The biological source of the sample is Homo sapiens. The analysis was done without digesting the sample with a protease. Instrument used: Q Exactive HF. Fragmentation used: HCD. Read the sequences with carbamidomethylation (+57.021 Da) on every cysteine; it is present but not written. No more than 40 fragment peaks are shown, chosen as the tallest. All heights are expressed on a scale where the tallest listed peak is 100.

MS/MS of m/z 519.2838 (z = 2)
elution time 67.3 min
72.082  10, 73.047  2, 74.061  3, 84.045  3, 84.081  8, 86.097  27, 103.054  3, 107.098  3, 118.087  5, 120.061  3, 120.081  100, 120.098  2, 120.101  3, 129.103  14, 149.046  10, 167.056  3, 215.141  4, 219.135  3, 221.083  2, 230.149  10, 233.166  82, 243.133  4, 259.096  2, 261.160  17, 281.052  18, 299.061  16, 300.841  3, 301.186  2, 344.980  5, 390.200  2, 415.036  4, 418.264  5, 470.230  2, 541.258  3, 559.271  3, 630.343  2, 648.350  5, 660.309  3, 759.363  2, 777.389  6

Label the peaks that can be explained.
y1 = 118.087; y2 = 219.135; y4 = 418.264; y6 = 648.350; y7 = 777.389; b2 = 261.160; b3 = 390.200; y6-H2O = 630.343; a2 = 233.166; int TK = 230.149; int LE = 243.133; int TKA = 301.186; imm(V) = 72.082; imm(T) = 74.061; imm(E-H2O) = 84.045; imm(K-NH3) = 84.081; imm(L/I) = 86.097; imm(F) = 120.081

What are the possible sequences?
#1 FLEETKATV (very strong)

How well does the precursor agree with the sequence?
With a calculated m/z of 519.2793, the error comes to +8.6 ppm.

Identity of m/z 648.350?
That peak, m/z 648.350, is y6: the last 6 residues (ETKATV), charge 1+.

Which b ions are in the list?
b2 and b3.

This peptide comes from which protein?
Apolipoprotein B-100 (APOB, P04114), residues 2469 to 2477.